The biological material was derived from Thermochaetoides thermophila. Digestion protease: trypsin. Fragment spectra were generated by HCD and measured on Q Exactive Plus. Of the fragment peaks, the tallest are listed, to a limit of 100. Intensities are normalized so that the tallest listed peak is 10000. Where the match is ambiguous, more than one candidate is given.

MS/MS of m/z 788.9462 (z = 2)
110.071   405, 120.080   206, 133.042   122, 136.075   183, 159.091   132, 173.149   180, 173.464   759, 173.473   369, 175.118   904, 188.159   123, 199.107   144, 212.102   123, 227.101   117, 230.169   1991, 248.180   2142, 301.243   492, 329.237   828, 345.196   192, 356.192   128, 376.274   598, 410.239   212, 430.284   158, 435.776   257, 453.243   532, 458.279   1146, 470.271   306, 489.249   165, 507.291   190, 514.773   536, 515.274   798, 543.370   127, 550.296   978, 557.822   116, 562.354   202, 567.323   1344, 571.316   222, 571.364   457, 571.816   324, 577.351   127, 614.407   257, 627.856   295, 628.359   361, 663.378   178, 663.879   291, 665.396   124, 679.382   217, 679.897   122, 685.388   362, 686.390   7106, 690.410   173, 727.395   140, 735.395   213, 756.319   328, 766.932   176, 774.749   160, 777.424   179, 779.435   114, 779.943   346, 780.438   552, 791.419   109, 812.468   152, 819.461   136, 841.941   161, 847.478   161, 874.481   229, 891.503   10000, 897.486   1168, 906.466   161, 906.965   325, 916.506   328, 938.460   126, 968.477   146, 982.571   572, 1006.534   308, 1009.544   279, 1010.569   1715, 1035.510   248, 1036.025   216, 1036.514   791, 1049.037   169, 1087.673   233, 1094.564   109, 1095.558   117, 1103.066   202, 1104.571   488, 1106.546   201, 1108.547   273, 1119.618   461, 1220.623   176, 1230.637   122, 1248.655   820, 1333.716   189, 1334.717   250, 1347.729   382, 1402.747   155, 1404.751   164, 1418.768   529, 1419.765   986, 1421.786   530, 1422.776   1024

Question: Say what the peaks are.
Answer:
m/z 175.118: y1 +R
m/z 470.271: y4 +PPT
m/z 567.323: y5 +P
m/z 891.503: y8 +PNL
m/z 1006.534: y9 +D
m/z 1119.618: y10 +L
m/z 1248.655: y11 +E
m/z 329.237: b1 +[TMT6plex]-V
m/z 458.279: b2 +E
m/z 571.364: b3 +L
m/z 686.390: b4 +D
m/z 897.486: b6 +PN
m/z 1010.569: b7 +L
m/z 356.192: y3-17
m/z 453.243: y4-17
m/z 550.296: y5-17
m/z 663.378: y6-17
m/z 777.424: y7-17
m/z 874.481: y8-17
m/z 1230.637: y11-18
m/z 301.243: a1
m/z 430.284: a2
m/z 543.370: a3
m/z 982.571: a7
m/z 779.943: parent-18^2
m/z 780.438: parent-17^2
m/z 199.107: int. PT
m/z 212.102: int. PN
m/z 230.169: tag ion

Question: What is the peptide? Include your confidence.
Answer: [TMT6plex]-VELDPNLPPPTR - high

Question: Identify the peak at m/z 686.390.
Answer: The ion observed at m/z 686.390 is b4. It represents the first 4 residues (VELD), charge 1+.

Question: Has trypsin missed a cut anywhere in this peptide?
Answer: Count: 0.

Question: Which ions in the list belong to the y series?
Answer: y1, y4, y5, y8, y9, y10 and y11.